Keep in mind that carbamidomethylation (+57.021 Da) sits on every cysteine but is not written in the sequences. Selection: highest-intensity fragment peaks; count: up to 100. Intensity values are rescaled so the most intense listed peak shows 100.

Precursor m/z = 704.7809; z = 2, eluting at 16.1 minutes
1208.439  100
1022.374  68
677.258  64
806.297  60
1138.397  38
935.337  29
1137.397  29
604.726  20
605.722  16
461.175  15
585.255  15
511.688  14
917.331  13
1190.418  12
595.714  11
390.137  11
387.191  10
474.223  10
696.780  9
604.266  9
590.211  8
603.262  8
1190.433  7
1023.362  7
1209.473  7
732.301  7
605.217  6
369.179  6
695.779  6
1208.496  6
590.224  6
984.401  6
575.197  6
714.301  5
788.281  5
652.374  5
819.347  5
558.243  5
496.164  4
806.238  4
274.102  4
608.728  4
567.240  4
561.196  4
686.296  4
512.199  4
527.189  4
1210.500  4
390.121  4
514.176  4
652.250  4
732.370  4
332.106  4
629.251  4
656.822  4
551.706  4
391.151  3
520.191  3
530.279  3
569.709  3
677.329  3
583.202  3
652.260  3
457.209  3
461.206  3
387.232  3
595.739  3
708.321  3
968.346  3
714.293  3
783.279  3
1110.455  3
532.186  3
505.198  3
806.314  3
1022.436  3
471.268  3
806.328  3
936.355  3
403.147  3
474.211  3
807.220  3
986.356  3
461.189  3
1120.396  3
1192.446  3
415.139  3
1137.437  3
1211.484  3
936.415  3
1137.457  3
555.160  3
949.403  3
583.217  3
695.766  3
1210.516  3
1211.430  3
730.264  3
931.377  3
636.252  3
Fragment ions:
mz,ion
274.102,int(ADS)
369.179,b4-H2O
387.191,b4
390.137,y2
403.147,int(ADSE)
461.175,y3
474.223,b5
511.688,y8²⁺
585.255,b6-H2O
590.224,y4
595.714,y10-H2O²⁺
603.262,b6
604.726,y10²⁺
652.260,y11-H2O²⁺
677.258,y5
695.779,precursor-H2O²⁺
714.293,b7-H2O
732.301,b7
788.281,y6-H2O
806.297,y6
819.347,b8
917.331,y7-H2O
935.337,y7
1022.374,y8
1137.397,y9
1138.397,y9 iso1
1190.418,y10-H2O
1208.439,y10
Leading candidate: SIADSEESEAY(ph)K (confidence 99%)
Bonds covered: 9 of 11 | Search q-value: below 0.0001 | Species: Homo sapiens | Neutral mass: 1407.547 Da

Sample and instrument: Sample organism: Homo sapiens. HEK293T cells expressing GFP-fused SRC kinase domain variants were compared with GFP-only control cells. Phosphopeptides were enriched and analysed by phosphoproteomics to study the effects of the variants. Conditions of this sample: strain: HEK293T; material: cell lysate; extract: TiO2 phosphopeptide enrichment. The digesting enzyme was trypsin.